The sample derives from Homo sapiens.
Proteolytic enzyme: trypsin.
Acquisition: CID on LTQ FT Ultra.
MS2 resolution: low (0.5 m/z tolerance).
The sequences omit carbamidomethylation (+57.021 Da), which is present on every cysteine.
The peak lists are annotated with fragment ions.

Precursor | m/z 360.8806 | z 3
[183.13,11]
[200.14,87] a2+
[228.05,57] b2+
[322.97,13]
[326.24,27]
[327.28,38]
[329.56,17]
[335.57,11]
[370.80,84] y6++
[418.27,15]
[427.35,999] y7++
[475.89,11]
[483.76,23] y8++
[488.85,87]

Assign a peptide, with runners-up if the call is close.
NLLSPQRPR
How sure: 99%

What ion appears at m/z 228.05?
For m/z 228.05, the assignment is b2+: the first 2 residues (NL), charge 1+.